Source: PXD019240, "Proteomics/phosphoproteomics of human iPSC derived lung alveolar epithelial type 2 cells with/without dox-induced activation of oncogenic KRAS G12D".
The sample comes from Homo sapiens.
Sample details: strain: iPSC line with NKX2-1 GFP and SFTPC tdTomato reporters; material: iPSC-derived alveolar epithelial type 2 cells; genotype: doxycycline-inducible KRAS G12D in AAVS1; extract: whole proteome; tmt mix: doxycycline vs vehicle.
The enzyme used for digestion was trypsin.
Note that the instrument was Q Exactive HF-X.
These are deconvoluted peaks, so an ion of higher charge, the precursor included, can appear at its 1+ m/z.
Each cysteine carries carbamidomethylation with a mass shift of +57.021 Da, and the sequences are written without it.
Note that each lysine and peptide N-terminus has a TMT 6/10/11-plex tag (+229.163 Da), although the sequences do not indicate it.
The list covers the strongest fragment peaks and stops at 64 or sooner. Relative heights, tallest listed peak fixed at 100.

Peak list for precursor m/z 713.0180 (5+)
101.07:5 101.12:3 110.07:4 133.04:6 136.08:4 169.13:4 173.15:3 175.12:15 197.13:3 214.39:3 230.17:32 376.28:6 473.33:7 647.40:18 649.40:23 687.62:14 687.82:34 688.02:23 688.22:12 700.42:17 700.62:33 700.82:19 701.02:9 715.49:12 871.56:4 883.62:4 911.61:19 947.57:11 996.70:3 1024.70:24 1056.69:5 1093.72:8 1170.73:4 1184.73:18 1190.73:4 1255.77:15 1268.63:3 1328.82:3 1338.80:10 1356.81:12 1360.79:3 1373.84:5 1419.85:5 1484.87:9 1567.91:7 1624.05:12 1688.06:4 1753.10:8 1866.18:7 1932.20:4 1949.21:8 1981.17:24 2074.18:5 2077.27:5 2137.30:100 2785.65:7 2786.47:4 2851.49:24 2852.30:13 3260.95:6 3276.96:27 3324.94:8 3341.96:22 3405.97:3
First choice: AGKPVICATQM[Oxidation]LESM[Oxidation]IKKPRPTR
P(correct): 90%
Chemical formula: C144[13C]16H278N38[15N]4O41S3 | Monoisotopic mass: 3560.0540 Da | Precursor error: -0.1 ppm | Backbone bonds with an ion: 9 of 22 | Protein: Pyruvate kinase PKM (PKM, P14618) | Protein positions: 320-342 | Protein's organism: Homo sapiens | Observed mass: 3560.054 Da | Order taken from the database: A1-K3, P4-V5, M11-E13, S14-T22
What each peak is: cleaved tag = 230.17; b6 = 1024.70; b5 = 911.61; b7 = 1184.73; b8 = 1255.77; y1 = 175.12; b3 = 715.49; b9 = 1356.81; y10-CH4SO = 1624.05; b9-H2O = 1338.80; b10 = 1484.87; y11-CH4SO = 1753.10; b11-CH4SO = 1567.91; y12-CH4SO = 1866.18; immonium C(cam) = 133.04; immonium Q = 101.07; a5 = 883.62; y10 = 1688.06; a9 = 1328.82; a6 = 996.70